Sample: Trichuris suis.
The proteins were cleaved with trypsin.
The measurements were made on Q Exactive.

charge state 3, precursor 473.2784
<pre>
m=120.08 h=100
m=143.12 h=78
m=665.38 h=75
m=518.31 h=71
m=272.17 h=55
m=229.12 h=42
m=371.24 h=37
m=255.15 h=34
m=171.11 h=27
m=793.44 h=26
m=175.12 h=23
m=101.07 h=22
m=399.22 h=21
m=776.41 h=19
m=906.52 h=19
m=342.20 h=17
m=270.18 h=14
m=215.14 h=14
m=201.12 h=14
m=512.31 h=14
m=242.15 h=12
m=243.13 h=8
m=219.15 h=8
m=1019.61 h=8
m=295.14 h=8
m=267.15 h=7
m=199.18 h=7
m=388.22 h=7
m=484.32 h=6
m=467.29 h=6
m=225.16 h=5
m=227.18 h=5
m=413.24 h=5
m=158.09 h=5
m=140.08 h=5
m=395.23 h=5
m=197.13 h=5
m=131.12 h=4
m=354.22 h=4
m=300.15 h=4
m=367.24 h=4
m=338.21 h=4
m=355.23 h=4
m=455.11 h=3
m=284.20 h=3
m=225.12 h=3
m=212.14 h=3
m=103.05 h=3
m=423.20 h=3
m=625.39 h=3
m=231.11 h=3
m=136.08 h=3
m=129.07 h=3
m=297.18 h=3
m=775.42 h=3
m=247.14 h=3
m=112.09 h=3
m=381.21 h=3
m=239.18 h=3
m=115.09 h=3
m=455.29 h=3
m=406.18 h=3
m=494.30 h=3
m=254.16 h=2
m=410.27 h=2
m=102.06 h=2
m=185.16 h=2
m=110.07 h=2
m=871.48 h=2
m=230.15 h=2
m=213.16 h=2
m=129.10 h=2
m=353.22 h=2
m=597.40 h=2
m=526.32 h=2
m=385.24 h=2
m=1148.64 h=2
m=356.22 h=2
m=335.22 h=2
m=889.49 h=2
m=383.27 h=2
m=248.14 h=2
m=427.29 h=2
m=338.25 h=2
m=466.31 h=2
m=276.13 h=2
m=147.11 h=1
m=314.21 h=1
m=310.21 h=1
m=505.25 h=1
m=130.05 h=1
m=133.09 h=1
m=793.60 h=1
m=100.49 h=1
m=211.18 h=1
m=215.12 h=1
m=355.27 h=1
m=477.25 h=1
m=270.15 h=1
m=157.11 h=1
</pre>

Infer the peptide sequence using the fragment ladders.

Precursor (3+) at m/z 473.2784: neutral mass 1416.813 Da.

y ions: C-terminus first, starting mass water plus a proton (19.018):
y1 175.12: +156.10 = R
y2 272.17: +97.05 = P
y3 371.24: +99.07 = V
y4 518.31: +147.07 = F
y5 665.38: +147.07 = F
y6 793.44: +128.06 = Q
y7 906.52: +113.08 = L/I
y8 1019.61: +113.09 = L/I
y9 1148.64: +129.03 = E
Whole peptide (MH+) minus the last y ion: 269.18 = possibly L/I + R

b series | from N-terminus | start H+ (1.007):
b2 171.11: +170.10 = possibly A + V, or G + L/I
b3 270.18: +99.07 = V
b4 399.22: +129.04 = E
b5 512.31: +113.09 = L/I
b6 625.39: +113.08 = L/I

These steps get as far as [170.10 Da]VELLQFFVPR, leaving the gaps open. L stands for leucine or isoleucine, which have the same mass.

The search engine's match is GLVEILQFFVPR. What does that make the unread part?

GL weighs 170.106, for the gap of 170.10.
Whole peptide: calculated 1416.813 Da, measured 1416.813.

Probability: 99%
Marked peaks: 101.07 Q immonium, 102.06 E immonium, 112.09 R-NH3 immonium, 120.08 F immonium, 143.12 a2, 157.11 y1-H2O, 158.09 y1-NH3, 171.11 b2, 175.12 y1, 185.16 int LV-CO, 197.13 int VP, 199.18 int IL-CO, 201.12 int VE-CO, 213.16 int LV, 215.14 int EI-CO, 219.15 int FV-CO, 225.12 int EI-H2O, 227.18 int IL, 229.12 int VE, 242.15 int LQ, 243.13 int EI, 247.14 int FV, 248.14 int QF-CO, 254.16 y2-H2O, 255.15 y2-NH3, 267.15 int FF-CO, 270.18 b3, 272.17 y2, 276.13 int QF, 295.14 int FF, 338.21 int EIL-H2O, 342.20 int LVE, 354.22 y3-NH3, 355.23 int ILQ, 356.22 int EIL, 371.24 y3, 381.21 b4-H2O, 399.22 b4, 423.20 int QFF, 455.29 int LVEI, 494.30 b5-H2O, 512.31 b5, 518.31 y4, 597.40 a6, 625.39 b6, 665.38 y5, 776.41 y6-NH3, 793.44 y6, 889.49 y7-NH3, 906.52 y7, 1019.61 y8, 1148.64 y9